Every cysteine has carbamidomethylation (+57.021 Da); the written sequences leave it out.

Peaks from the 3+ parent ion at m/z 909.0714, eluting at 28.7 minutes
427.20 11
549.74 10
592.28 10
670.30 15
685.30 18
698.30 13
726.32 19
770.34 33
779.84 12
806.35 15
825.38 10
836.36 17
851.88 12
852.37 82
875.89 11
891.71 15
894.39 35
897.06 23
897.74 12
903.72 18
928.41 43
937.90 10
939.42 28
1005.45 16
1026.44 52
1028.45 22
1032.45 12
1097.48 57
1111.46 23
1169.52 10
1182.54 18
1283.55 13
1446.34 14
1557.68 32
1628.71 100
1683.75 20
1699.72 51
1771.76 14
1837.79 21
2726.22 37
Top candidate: SASASAAHAASQAASSSNAASSPGAYSDSR
ID confidence: strong
Modifications: none
Precursor mass error: -1.8 ppm
Bond coverage: 9 of 29
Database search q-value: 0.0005
From protein: Fibroin 2A (A0A8K1SRZ6)
What each peak is:
670.30 b16-NH3++
685.30 y14++
698.30 y6+
770.34 b18-H2O++
806.35 b19-NH3++
825.38 b10+
852.37 y8+
894.39 b11-H2O+
928.41 b22-H2O++
939.42 y9+
1005.45 b24-H2O++
1026.44 y10+
1097.48 y11+
1182.54 b14+
1557.68 b18+
1628.71 b19+
1699.72 b20+

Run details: Sample origin: Zeuxo ezoensis. The sample was digested using trypsin. Instrument = timsTOF Pro.